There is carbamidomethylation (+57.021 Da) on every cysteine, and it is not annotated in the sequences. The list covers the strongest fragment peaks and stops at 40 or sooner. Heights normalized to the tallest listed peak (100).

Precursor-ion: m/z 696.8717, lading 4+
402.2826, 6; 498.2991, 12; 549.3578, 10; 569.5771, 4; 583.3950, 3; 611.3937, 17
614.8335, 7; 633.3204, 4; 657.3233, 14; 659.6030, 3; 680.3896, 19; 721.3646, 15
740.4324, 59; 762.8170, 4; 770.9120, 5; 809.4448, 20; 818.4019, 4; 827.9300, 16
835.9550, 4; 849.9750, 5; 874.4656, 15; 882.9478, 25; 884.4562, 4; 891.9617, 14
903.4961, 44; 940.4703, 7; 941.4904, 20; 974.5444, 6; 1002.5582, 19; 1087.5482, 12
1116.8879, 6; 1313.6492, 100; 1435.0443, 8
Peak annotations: y3 at 402.2826, y4 at 549.3578, y5 at 680.3896, y6 at 809.4448, y7 at 940.4703, y8 at 1087.5482, y10 at 1313.6492, y10^2+ at 657.3233, y11^2+ at 721.3646, y12^2+ at 770.9120, y13^2+ at 827.9300, y14^2+ at 891.9617, y15^2+ at 941.4904, b4 at 498.2991, b5 at 611.3937, b6 at 740.4324, b7 at 903.4961, b8 at 1002.5582, y14-H2O^2+ at 882.9478, a5 at 583.3950
Proposed peptides: {"RDILLEYVQNVKPEFMEMFVKR": 0.99}
Modifications: none
Formula: C127H202N32O34S2
Calculated mass: 2783.4503 Da
Explained intensity: 86%
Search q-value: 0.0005
Neutral mass: 2783.458 Da

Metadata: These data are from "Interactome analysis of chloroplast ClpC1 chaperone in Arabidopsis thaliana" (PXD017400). The sample originates from Arabidopsis thaliana. Recorded for this sample: material: rosette leaf, StrepTactin affinity eluate. The proteins underwent trypsin digestion. Analysis was carried out on Q Exactive.